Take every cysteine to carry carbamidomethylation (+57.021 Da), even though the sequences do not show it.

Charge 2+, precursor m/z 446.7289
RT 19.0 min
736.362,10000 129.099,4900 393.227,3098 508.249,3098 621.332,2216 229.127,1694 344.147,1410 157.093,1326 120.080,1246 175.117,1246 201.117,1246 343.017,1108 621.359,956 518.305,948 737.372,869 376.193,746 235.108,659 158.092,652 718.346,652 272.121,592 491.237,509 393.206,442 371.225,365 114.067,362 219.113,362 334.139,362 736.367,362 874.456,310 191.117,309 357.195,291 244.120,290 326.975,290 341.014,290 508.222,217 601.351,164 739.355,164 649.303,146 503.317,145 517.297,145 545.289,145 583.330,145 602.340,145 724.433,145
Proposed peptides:
* GVDLDFAR	99%
PTMs: none
Explained intensity: 59%
Order not fixed by the main ion series: G1-V2, F6-A7
Marked peaks:
736.362,10000[y_6] 129.099,4900[?] 393.227,3098[y_3] 508.249,3098[y_4] 621.332,2216[y_5] 229.127,1694[y_2-17] 344.147,1410[?] 157.093,1326[?] 120.080,1246[immonium F] 175.117,1246[y_1] 201.117,1246[?] 343.017,1108[?] 621.359,956[?] 518.305,948[?] 737.372,869[?] 376.193,746[y_3-17] 235.108,659[?] 158.092,652[y_1-17] 718.346,652[b_7] 272.121,592[b_3] 491.237,509[?] 393.206,442[?] 371.225,365[?] 114.067,362[?] 219.113,362[int. FA] 334.139,362[int. DFA] 736.367,362[?] 874.456,310[?] 191.117,309[int. FA-28] 357.195,291[?] 244.120,290[?] 326.975,290[?] 341.014,290[?] 508.222,217[?] 601.351,164[?] 739.355,164[?] 649.303,146[?] 503.317,145[?] 517.297,145[?] 545.289,145[?] 583.330,145[?] 602.340,145[?] 724.433,145[?]

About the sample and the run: Sauton medium cultures; culture filtrate and cell lysate separated by SDS-PAGE; 40 and 60 kDa bands excised, reduced, alkylated, in-gel trypsin digestion; nanoLC on TripleTOF 5600+ in data-dependent mode. Experimental condition: organism: Mycobacterium bovis BCG; medium: Sauton medium; extract: SDS-PAGE gel band, in-gel trypsin digest. Protein digestion was performed with trypsin. Acquisition was done on TripleTOF 5600.